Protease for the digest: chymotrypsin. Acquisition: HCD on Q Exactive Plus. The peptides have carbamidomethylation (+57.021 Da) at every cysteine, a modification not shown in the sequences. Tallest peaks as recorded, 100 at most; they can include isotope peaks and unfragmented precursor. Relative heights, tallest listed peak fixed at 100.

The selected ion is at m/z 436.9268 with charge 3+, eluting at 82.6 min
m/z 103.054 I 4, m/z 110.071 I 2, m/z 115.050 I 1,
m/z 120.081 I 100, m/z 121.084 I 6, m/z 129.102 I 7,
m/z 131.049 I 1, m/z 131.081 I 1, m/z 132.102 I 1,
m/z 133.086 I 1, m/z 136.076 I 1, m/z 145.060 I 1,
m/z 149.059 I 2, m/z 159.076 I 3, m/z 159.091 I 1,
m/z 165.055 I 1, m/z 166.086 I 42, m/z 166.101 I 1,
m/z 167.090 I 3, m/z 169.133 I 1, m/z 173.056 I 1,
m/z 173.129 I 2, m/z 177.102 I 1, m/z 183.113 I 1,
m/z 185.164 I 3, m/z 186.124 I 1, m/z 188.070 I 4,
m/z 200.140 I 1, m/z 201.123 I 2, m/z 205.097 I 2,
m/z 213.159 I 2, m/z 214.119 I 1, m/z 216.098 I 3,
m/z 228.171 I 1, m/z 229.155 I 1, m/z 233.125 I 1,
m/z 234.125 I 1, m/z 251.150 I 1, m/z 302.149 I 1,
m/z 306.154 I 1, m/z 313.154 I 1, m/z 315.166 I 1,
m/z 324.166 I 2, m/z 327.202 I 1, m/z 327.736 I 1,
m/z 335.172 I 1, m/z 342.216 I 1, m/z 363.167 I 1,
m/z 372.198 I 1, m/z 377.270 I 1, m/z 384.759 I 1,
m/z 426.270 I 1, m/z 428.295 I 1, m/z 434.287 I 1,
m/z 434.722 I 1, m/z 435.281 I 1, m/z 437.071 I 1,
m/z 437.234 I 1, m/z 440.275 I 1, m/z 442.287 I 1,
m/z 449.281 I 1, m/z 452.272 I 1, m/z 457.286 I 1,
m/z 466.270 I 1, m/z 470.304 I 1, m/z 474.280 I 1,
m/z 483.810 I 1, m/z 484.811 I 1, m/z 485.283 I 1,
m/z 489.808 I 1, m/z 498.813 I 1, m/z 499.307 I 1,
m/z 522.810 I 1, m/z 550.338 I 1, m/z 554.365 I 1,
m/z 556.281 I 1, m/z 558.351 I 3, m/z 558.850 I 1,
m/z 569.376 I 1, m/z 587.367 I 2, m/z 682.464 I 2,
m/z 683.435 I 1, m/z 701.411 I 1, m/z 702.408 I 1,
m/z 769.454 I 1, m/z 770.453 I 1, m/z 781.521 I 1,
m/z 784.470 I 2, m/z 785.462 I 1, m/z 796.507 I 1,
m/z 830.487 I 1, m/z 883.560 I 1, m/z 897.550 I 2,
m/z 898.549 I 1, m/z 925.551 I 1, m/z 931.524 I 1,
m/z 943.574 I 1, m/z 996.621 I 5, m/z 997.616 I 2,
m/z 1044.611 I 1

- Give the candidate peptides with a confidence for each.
  VKKNVLVTGGFF - 0.99

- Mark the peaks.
  * 166.086 = y1
* 313.154 = y2
* 228.171 = b2
* 470.304 = b4
* 569.376 = b5
* 682.464 = b6
* 781.521 = b7
* 996.621 = b10
* 498.813 = b10++
* 489.808 = b10-H2O++
* 115.050 = int GG
* 131.081 = int TG-CO
* 159.076 = int TG
* 173.129 = int VT-CO
* 183.113 = int VT-H2O
* 185.164 = int VL-CO
* 186.124 = int NV-CO
* 201.123 = int VT
* 213.159 = int VL
* 214.119 = int NV
* 216.098 = int TGG
* 315.166 = int VTGG
* 327.202 = int NVL
* 363.167 = int TGGF
* 426.270 = int NVLV
* 120.081 = Imm-F
* 121.084 = Imm-F isotope
* 167.090 = y1 isotope
Further peaks fit a co-eluting peptide: DGNLRLW (2+, m/z 437.23): b2 173.056, y1 205.097, y3 474.280, b5 556.281, y4 587.367, y5 701.411